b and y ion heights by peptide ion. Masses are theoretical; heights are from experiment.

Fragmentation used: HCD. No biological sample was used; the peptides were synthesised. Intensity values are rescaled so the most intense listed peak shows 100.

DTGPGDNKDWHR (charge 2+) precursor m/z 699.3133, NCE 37
peak 175.119 74 y1
peak 312.178 23 y2
peak 498.257 100 y3
peak 514.239 16 y8²⁺
peak 562.765 58 y9²⁺
peak 591.276 47 y10²⁺
peak 613.284 39 y4
peak 641.800 22 y11²⁺
peak 741.379 17 y5
peak 855.422 37 y6
peak 970.449 19 y7
peak 1027.470 31 y8
peak 1124.523 29 y9

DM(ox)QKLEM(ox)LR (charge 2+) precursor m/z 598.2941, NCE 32
peak 175.119 25 y1
peak 263.070 43 b2
peak 288.203 9 y2
peak 391.128 16 b3
peak 403.234 11 y6²⁺
peak 435.238 18 y3
peak 454.696 2 b7²⁺
peak 467.263 16 y7²⁺
peak 519.223 5 b4
peak 540.781 50 y8²⁺
peak 564.281 55 y4
peak 632.307 9 b5
peak 677.365 100 y5
peak 761.350 4 b6
peak 805.460 49 y6
peak 908.385 2 b7
peak 933.519 29 y7
peak 1021.469 1 b8

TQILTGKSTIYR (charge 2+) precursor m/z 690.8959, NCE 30
peak 175.119 10 y1
peak 230.114 100 b2
peak 338.182 4 y2
peak 343.198 51 b3
peak 456.282 5 b4
peak 463.259 4 y8²⁺
peak 519.801 13 y9²⁺
peak 576.343 28 y10²⁺
peak 639.346 21 y5
peak 640.372 10 y11²⁺
peak 767.441 9 y6
peak 824.462 44 y7
peak 925.510 84 y8
peak 1038.594 65 y9
peak 1151.678 38 y10

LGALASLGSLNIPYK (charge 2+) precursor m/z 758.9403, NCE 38
peak 147.113 15 y1
peak 171.113 58 b2
peak 242.150 100 b3
peak 310.176 20 y2
peak 355.234 5 b4
peak 407.229 89 y3
peak 426.271 2 b5
peak 513.303 1 b6
peak 520.313 7 y4
peak 634.356 3 y5
peak 683.409 1 b8
peak 747.440 2 y6
peak 770.441 1 b9
peak 834.472 2 y7
peak 891.493 9 y8
peak 997.568 1 b11
peak 1004.578 2 y9
peak 1091.609 5 y10
peak 1162.647 4 y11
peak 1275.731 1 y12
peak 1403.789 1 y14

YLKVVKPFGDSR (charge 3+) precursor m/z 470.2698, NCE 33
peak 175.119 4 y1
peak 262.151 68 y2
peak 277.155 8 b2
peak 339.664 26 y6²⁺
peak 366.244 1 b6²⁺
peak 377.178 2 y3
peak 403.711 16 y7²⁺
peak 405.250 3 b3
peak 414.771 1 b7²⁺
peak 434.199 17 y4
peak 453.246 6 y8²⁺
peak 488.305 1 b8²⁺
peak 502.780 15 y9²⁺
peak 504.318 14 b4
peak 566.827 38 y10²⁺
peak 574.329 1 b10²⁺
peak 581.268 26 y5
peak 603.386 6 b5
peak 623.369 6 y11²⁺
peak 678.321 100 y6
peak 731.481 1 b6
peak 806.416 15 y7
peak 905.484 16 y8
peak 1004.552 6 y9

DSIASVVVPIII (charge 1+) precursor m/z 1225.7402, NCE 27
peak 245.186 7 y2
peak 316.150 3 b3
peak 387.187 11 b4
peak 455.323 86 y4
peak 474.219 6 b5
peak 554.391 24 y5
peak 573.288 37 b6
peak 672.356 100 b7
peak 771.425 42 b8
peak 868.477 6 b9
peak 981.562 6 b10
peak 1094.646 5 b11

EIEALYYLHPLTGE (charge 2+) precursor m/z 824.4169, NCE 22
peak 148.060 5 y1
peak 205.082 7 y2
peak 243.134 17 b2
peak 306.130 10 y3
peak 372.177 16 b3
peak 443.214 40 b4
peak 516.266 26 y5
peak 556.298 36 b5
peak 603.314 3 y10²⁺
peak 638.832 2 y11²⁺
peak 653.325 30 y6
peak 703.354 6 y12²⁺
peak 719.361 18 b6
peak 722.380 4 b12²⁺
peak 750.890 3 b13²⁺
peak 766.409 22 y7
peak 882.424 11 b7
peak 929.473 62 y8
peak 995.508 9 b8
peak 1092.536 100 y9
peak 1132.567 11 b9
peak 1205.620 28 y10
peak 1229.620 1 b10
peak 1276.657 18 y11
peak 1342.704 5 b11
peak 1405.700 17 y12
peak 1443.752 2 b12
peak 1500.773 1 b13

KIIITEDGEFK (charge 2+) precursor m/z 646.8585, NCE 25
peak 147.113 6 y1
peak 242.186 19 b2
peak 294.181 22 y2
peak 355.270 20 b3
peak 468.354 14 b4
peak 469.727 1 y8²⁺
peak 480.245 15 y4
peak 569.402 3 b5
peak 582.811 1 y10²⁺
peak 595.272 6 y5
peak 698.445 3 b6
peak 724.315 10 y6
peak 813.472 8 b7
peak 825.362 44 y7
peak 870.493 1 b8
peak 938.447 52 y8
peak 999.536 17 b9
peak 1051.531 100 y9
peak 1146.604 5 b10
peak 1164.615 37 y10

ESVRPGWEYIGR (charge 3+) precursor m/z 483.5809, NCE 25
peak 173.116 2 y3²⁺
peak 175.119 4 y1
peak 217.082 2 b2
peak 232.140 36 y2
peak 254.648 14 y4²⁺
peak 319.169 1 y5²⁺
peak 345.224 43 y3
peak 406.706 1 b7²⁺
peak 412.208 2 y6²⁺
peak 471.227 1 b8²⁺
peak 472.251 3 b4
peak 489.246 29 y8²⁺
peak 508.288 100 y4
peak 552.759 1 b9²⁺
peak 567.296 20 y9²⁺
peak 616.830 24 y10²⁺
peak 637.330 37 y5
peak 660.346 14 y11²⁺
peak 812.405 3 b7
peak 823.410 4 y6
peak 880.431 4 y7
peak 941.448 3 b8
peak 977.484 3 y8
peak 1104.511 1 b9

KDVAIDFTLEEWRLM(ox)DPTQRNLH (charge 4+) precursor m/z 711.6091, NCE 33
peak 156.077 100 y1
peak 244.129 15 b2
peak 269.161 10 y2
peak 334.185 2 y5²⁺
peak 343.198 12 b3
peak 383.204 2 y3
peak 384.709 3 y6²⁺
peak 414.235 11 b4
peak 433.236 74 y7²⁺
peak 445.735 1 b8²⁺
peak 527.319 9 b5
peak 539.305 3 y4
peak 571.283 1 y13³⁺
peak 614.297 1 y14³⁺
peak 642.346 15 b6
peak 651.992 2 y15³⁺
peak 667.363 7 y5
peak 685.674 2 y16³⁺
peak 698.859 2 y11²⁺
peak 734.697 2 y17³⁺
peak 768.411 6 y6
peak 773.039 2 y18³⁺
peak 789.414 6 b7
peak 791.899 7 y12²⁺
peak 802.409 1 b13²⁺
peak 834.413 1 y20³⁺
peak 856.420 7 y13²⁺
peak 859.092 1 b21³⁺
peak 865.464 26 y7
peak 890.462 6 b8
peak 920.942 12 y14²⁺
peak 977.484 8 y15²⁺
peak 989.983 6 b16²⁺
peak 1028.007 7 y16²⁺
peak 1101.542 5 y17²⁺
peak 1132.589 2 b10
peak 1159.055 6 y18²⁺
peak 1215.597 2 y19²⁺

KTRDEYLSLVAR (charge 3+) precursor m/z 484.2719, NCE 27
peak 175.119 7 y1
peak 193.629 1 b3²⁺
peak 229.658 4 y4²⁺
peak 246.156 13 y2
peak 251.143 4 b4²⁺
peak 273.174 5 y5²⁺
peak 315.664 5 b5²⁺
peak 329.716 3 y6²⁺
peak 345.224 49 y3
peak 386.251 1 b3
peak 397.196 23 b6²⁺
peak 453.738 48 b7²⁺
peak 458.309 37 y4
peak 497.254 14 b8²⁺
peak 501.278 4 b4
peak 545.341 100 y5
peak 553.796 6 b9²⁺
peak 603.330 1 b10²⁺
peak 611.333 2 y10²⁺
peak 630.321 4 b5
peak 638.848 1 b11²⁺
peak 658.425 13 y6
peak 661.857 21 y11²⁺
peak 793.384 11 b6
peak 821.488 1 y7
peak 906.468 5 b7
peak 950.531 1 y8
peak 993.500 2 b8
peak 1106.584 1 b9

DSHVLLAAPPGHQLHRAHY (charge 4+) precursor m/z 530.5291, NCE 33
peak 182.081 11 y1
peak 203.066 1 b2
peak 276.642 1 b5²⁺
peak 319.140 7 y2
peak 333.184 2 b6²⁺
peak 340.125 19 b3
peak 342.172 1 y5²⁺
peak 354.518 1 y8³⁺
peak 368.703 4 b7²⁺
peak 390.177 3 y3
peak 398.714 1 y6²⁺
peak 404.222 1 b8²⁺
peak 405.876 11 y10³⁺
peak 438.227 66 y11³⁺
peak 439.194 31 b4
peak 461.906 1 y12³⁺
peak 462.744 2 y7²⁺
peak 501.274 1 b10²⁺
peak 523.280 1 y14³⁺
peak 525.279 1 b15³⁺
peak 529.785 1 b11²⁺
peak 531.273 17 y8²⁺
peak 546.278 5 y4
peak 552.278 36 b5
peak 559.784 13 y9²⁺
peak 598.315 1 b12²⁺
peak 608.310 100 y10²⁺
peak 646.678 1 b18³⁺
peak 656.837 95 y11²⁺
peak 665.362 24 b6
peak 683.337 7 y5
peak 692.355 7 y12²⁺
peak 727.874 4 y13²⁺
peak 736.399 26 b7
peak 784.416 1 y14²⁺
peak 796.421 5 y6
peak 807.436 9 b8
peak 924.480 4 y7
peak 1061.539 1 y8
peak 1118.560 1 y9
peak 1215.613 1 y10

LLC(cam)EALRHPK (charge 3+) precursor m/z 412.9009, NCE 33
peak 147.113 14 y1
peak 191.116 1 y3²⁺
peak 227.175 7 b2
peak 244.166 52 y2
peak 361.227 4 y6²⁺
peak 381.224 4 y3
peak 425.748 7 y7²⁺
peak 505.764 100 y8²⁺
peak 537.326 4 y4
peak 562.306 68 y9²⁺
peak 587.286 3 b5
peak 650.410 5 y5
peak 721.447 10 y6
peak 850.489 10 y7
peak 856.471 2 b7
peak 1010.520 3 y8

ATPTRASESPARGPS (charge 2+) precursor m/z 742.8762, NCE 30
peak 173.092 11 b2
peak 203.103 13 y2
peak 260.124 13 y3
peak 527.294 14 b5
peak 584.315 16 y6
peak 613.318 100 b12²⁺
peak 641.829 18 b13²⁺
peak 656.834 20 y13²⁺
peak 671.347 62 y7
peak 690.355 17 b14²⁺
peak 814.405 46 b8
peak 887.422 11 y9
peak 901.437 13 b9
peak 958.459 24 y10